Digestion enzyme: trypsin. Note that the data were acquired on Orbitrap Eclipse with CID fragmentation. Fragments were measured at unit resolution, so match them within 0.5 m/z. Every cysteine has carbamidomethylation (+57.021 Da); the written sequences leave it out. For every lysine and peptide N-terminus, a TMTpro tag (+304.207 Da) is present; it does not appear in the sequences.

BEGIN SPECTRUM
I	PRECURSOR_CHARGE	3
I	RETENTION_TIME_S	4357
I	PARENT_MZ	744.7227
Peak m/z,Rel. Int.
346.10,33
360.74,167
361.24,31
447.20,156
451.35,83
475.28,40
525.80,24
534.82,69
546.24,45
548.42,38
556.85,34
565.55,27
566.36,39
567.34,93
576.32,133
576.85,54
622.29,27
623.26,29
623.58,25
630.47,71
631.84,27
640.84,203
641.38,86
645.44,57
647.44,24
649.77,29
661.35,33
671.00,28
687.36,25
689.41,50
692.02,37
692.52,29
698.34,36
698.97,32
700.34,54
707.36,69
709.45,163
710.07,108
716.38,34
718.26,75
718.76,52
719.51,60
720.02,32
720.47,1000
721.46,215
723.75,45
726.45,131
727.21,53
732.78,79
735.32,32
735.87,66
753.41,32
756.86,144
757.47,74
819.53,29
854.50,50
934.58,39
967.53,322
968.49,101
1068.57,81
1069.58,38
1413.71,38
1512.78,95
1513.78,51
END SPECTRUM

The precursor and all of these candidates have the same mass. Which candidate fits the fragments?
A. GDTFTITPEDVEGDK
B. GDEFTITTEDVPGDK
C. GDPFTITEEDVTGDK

Candidate B: GDEFTITTEDVPGDK. Count the b and y ions that match: 5 for A, 14 for B and 6 for C.

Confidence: confident, 99%
Interpreted peaks:
ion	m/z
y4(2+)	360.74
y1	451.35
b7-18(2+)	525.80
b7(2+)	534.82
y2-18	548.42
y2	566.36
b8-18(2+)	576.32
b9-18(2+)	640.84
b10-18(2+)	698.34
b10(2+)	707.36
y4	720.47
y4 iso1	721.46
b4-18	735.32
b4	753.41
b11(2+)	756.86
y5	819.53
b5	854.50
y6	934.58
b6	967.53
b6 iso1	968.49
b7	1068.57
b7 iso1	1069.58
b10	1413.71
b11	1512.78
b11 iso1	1513.78